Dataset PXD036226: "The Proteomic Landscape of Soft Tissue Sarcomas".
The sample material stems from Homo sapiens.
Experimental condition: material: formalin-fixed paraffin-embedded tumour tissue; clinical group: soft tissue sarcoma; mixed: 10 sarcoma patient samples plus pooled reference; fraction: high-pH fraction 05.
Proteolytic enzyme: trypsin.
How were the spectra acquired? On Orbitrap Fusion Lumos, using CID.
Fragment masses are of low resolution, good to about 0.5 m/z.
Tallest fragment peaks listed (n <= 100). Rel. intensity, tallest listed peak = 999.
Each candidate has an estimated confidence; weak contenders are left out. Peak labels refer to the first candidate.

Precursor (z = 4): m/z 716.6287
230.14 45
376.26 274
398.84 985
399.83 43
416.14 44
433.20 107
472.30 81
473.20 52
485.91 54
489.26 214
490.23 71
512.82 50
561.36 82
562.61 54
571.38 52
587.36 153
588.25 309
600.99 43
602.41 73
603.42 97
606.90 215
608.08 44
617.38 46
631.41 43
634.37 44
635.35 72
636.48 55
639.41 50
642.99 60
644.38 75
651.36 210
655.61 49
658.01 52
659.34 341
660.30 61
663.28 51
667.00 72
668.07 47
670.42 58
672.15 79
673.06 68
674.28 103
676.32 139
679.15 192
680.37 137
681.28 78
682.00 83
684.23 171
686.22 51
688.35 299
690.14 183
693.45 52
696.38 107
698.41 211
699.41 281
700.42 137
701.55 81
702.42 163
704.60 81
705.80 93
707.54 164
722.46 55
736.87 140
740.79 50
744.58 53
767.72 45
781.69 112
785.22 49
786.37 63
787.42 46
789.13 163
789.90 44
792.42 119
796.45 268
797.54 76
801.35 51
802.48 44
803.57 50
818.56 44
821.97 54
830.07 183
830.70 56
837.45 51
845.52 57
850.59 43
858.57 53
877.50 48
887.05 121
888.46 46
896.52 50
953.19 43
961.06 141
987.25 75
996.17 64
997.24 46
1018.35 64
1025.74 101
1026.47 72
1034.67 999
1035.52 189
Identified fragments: 376.26 (y_1), 398.84 (y_5^2), 472.30 (y_2-NH3 or y_6^2), 489.26 (y_2), 490.23 (y_2 13C), 602.41 (y_3), 699.41 (y_4), 700.42 (y_4 13C), 789.13 (b_11^2), 796.45 (y_5), 797.54 (y_5 13C), 961.06 (b_14^2), 1034.67 (b_15^2)
Ranking:
1) [+229.1629]-DQVGEDNWQQFSEQFPPLLK[+229.1629] | almost certain
Modifications: a TMT 6/10/11-plex tag on the N-terminus and a TMT 6/10/11-plex tag on K20
Molecular formula: C125[13C]8H197N29[15N]2O39
Precursor mass error: +9.2 ppm
Intensity explained: 33%
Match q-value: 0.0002
Measured neutral mass: 2862.486 Da